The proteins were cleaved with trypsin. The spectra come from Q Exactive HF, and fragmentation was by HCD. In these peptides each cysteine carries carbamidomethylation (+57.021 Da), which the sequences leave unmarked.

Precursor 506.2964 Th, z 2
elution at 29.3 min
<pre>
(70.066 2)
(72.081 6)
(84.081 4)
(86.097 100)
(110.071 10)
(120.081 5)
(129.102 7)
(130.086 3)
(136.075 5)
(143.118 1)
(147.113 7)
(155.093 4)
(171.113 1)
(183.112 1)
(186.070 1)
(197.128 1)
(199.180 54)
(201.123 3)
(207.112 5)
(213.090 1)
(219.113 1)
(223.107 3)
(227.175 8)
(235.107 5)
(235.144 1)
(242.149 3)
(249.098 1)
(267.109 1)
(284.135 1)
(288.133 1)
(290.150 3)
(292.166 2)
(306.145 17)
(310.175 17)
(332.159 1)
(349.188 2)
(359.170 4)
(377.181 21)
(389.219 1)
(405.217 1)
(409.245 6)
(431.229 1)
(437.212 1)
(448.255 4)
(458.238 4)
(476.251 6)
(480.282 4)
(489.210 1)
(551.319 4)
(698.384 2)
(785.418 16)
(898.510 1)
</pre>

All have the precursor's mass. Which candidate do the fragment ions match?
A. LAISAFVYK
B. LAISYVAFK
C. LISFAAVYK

Best fit: C

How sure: 99%
Peak identities: 147.113 -> y1 | 310.175 -> y2 | 409.245 -> y3 | 480.282 -> y4 | 551.319 -> y5 | 698.384 -> y6 | 785.418 -> y7 | 898.510 -> y8 | 227.175 -> b2 | 129.102 -> y1-H2O | 130.086 -> y1-NH3 | 292.166 -> y2-H2O | 199.180 -> a2 | 143.118 -> int(AV-CO) | 171.113 -> int(AV) | 183.112 -> int(IS-H2O) | 201.123 -> int(IS) | 207.112 -> int(SF-CO) | 219.113 -> int(FA) | 235.107 -> int(SF) | 242.149 -> int(AAV) | 288.133 -> int(SFA-H2O) | 290.150 -> int(FAA) | 306.145 -> int(SFA) | 377.181 -> int(SFAA) | 389.219 -> int(FAAV) | 72.081 -> Imm-V | 84.081 -> Imm-K-NH3 | 86.097 -> Imm-L/I | 120.081 -> Imm-F | 136.075 -> Imm-Y